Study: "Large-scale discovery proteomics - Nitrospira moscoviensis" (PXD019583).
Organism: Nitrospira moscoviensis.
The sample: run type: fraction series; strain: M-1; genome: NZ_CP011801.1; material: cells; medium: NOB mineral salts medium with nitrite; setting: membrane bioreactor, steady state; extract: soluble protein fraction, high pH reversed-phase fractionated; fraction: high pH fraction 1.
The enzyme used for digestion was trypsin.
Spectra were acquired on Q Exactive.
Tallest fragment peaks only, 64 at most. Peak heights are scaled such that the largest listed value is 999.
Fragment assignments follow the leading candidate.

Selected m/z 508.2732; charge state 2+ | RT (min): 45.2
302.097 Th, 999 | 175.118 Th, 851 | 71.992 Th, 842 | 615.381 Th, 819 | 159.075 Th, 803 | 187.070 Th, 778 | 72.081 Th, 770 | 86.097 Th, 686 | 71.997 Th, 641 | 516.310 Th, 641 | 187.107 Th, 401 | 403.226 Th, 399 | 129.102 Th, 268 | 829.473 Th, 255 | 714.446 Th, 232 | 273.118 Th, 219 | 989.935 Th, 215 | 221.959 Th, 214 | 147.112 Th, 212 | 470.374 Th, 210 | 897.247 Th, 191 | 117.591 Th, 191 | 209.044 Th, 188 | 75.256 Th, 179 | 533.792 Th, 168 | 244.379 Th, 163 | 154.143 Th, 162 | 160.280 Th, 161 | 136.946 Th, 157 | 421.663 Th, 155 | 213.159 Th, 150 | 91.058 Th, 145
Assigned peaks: 175.118 is y1 +R, 403.226 is y3 +ID, 516.310 is y4 +L, 615.381 is y5 +V, 714.446 is y6 +V, 829.473 is y7 +D, 187.070 is b2 +DA, 302.097 is b3 +D, 273.118 is y2-NH3, 159.075 is a2, 213.159 is int VL, 72.081 is imm(V), 86.097 is imm(L/I)
Sequence: DADVVLIDR, almost certain
PTMs: none
Formula: C43H74N12O16
Monoisotopic mass: 1014.5346 Da
Mass error: -2.7 ppm
Protein match: NADH:ubiquinone reductase (non-electrogenic) (ndh, A0A0K2GB79)
Protein's organism: Nitrospira moscoviensis
Residues whose order the peaks leave open: D1-A2, I7-D8